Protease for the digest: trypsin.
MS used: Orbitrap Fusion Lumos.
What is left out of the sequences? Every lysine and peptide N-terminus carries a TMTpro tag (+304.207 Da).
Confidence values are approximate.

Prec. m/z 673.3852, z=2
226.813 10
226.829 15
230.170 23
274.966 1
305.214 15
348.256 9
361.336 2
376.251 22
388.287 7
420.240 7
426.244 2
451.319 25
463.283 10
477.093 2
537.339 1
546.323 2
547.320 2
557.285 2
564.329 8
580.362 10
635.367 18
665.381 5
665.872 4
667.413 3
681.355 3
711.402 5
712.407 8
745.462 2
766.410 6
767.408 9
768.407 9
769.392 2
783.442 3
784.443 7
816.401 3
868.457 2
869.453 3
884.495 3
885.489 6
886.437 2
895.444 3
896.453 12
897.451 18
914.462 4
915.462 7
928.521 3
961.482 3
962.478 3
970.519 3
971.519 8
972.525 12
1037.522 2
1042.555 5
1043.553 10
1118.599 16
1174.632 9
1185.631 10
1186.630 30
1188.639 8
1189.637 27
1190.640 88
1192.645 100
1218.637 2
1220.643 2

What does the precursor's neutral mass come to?
Result 1344.756 Da; calc: (m/z − 1.00728) × 2.

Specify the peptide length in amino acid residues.
Residues: 7.

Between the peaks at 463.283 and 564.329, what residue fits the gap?
They sit 101.046 apart, and that matches threonine (T) (residue mass 101.048).

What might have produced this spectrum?
ASTAMEK 0.99

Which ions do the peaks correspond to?
451.319 [y1], 376.251 [b1], 635.367 [b4], 305.214 [tag ion], 463.283 [b2], 580.362 [y2], 348.256 [a1], 564.329 [b3], 766.410 [b5], 711.402 [y3], 895.444 [b6], 970.519 [y6], 546.323 [b3-H2O]

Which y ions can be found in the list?
y1, y2, y3 and y6.

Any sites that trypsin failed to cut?
No site was missed.